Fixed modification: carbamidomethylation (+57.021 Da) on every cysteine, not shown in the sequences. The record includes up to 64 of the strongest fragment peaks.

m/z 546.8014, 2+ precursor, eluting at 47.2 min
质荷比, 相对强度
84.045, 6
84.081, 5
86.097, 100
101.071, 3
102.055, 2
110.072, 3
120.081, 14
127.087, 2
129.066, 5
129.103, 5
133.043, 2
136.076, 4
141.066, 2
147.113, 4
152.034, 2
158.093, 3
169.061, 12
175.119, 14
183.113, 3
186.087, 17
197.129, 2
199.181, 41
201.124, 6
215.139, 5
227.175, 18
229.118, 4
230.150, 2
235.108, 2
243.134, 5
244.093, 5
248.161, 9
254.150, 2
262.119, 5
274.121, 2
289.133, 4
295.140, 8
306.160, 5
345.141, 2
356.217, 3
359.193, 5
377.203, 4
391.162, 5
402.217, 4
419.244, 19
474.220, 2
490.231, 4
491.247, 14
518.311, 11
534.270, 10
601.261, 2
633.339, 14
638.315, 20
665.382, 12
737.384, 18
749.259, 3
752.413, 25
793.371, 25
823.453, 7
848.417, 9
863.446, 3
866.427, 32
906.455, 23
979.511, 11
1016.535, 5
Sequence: ILEVFNETK
ID confidence: 99%
Molecular formula: C50H81N11O16 | Monoisotopic mass: 1091.5863 Da | Bonds covered: 8 of 8
Peaks accounted for:
84.045,immonium E-H2O
84.081,immonium K-NH3
86.097,immonium L/I
102.055,immonium E
120.081,immonium F
129.103,y1-H2O
147.113,y1
199.181,a2
201.124,internal-EV-CO
215.139,internal-LE-CO
227.175,b2
229.118,internal-EV
230.150,y2-H2O
243.134,internal-LE
244.093,internal-NE
248.161,y2
262.119,internal-FN
345.141,internal-NET
356.217,b3
359.193,y3-H2O
377.203,y3
391.162,internal-FNE
474.220,y4-NH3
490.231,internal-EVFN
491.247,y4
638.315,y5
737.384,y6
848.417,y7-H2O
866.427,y7
979.511,y8

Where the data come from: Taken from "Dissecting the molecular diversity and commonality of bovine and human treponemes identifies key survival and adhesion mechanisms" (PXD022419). The protein sample was treated with trypsin for digestion. Acquisition was done on Q Exactive.